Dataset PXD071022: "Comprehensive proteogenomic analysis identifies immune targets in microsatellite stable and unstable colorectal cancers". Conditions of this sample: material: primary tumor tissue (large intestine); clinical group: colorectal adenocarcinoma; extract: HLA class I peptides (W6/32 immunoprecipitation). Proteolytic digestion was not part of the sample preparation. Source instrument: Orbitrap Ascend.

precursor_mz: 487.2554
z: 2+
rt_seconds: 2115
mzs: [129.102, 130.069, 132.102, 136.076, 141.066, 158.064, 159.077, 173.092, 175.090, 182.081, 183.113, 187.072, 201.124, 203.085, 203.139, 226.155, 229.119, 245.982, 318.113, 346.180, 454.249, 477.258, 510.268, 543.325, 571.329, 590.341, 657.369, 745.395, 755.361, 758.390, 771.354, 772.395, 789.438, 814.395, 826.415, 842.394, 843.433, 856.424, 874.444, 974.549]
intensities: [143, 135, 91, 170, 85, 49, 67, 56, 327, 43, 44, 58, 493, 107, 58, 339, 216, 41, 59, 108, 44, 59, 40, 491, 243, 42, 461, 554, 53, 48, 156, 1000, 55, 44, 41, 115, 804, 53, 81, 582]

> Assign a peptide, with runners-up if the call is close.
VESSPKPMV (confident)

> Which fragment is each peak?
201.124 is a2, 229.119 is b2, 346.180 is y3, 454.249 is internal PKPM, 571.329 is y5, 745.395 is y7, 856.424 is b8, 874.444 is y8

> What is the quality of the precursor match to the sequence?
m/z calculated: 487.2548. Resulting error: +1.3 ppm.